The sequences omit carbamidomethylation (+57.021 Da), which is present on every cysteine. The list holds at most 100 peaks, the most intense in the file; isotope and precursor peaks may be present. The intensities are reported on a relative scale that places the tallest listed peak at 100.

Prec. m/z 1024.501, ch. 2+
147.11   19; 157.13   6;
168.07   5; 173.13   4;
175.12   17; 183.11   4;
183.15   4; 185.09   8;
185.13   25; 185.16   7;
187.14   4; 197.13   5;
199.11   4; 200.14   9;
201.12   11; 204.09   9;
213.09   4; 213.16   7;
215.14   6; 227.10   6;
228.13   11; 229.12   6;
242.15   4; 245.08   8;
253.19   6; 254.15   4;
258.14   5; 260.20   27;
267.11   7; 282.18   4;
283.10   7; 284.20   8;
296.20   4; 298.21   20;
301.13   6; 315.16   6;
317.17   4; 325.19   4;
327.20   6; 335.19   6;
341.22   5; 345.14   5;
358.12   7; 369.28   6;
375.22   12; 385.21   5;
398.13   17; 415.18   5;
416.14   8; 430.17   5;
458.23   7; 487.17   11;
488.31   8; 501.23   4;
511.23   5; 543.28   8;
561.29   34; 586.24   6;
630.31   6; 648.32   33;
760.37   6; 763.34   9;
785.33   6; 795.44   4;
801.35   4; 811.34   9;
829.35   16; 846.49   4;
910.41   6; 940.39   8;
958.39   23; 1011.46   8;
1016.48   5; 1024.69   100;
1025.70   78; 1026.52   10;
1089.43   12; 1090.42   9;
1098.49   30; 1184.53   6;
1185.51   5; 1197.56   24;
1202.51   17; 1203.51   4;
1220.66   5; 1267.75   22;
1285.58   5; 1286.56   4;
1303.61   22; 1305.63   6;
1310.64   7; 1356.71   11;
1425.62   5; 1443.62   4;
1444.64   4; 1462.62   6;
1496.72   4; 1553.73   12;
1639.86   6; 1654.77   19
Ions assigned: [(147.11, "y1 +K"), (260.20, "y2 +L"), (375.22, "y3 +D"), (488.31, "y4 +I"), (846.49, "y8"), (1356.71, "y12"), (416.14, "b4"), (829.35, "b7 +LYH"), (958.39, "b8 +E"), (1089.43, "b9 +M"), (1202.51, "b10 +I"), (283.10, "b3-H2O"), (398.13, "b4-H2O"), (811.34, "b7-H2O"), (940.39, "b8-H2O"), (1443.62, "b13-H2O"), (801.35, "a7"), (258.14, "int. TGV"), (385.21, "int. GVID"), (430.17, "int. YHE"), (1203.51, "b10 iso1"), (1444.64, "b13-H2O iso1")]
First choice: EGNDLYHEMITTGVIDLK [confident]
Modifications: none
Share of listed intensity explained: 22%
Bond coverage: 10 of 17
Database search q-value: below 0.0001
Source protein: ATP synthase subunit beta (A0A3Q0KEM2)
Residues: 231-248
Neutral mass: 2046.987 Da

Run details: The sample analysed here came from Schistosoma mansoni. Conditions of this sample: material: male posterior third (back end); time: adult, 45 days after mouse infection; sex: male. Digestion was done with trypsin.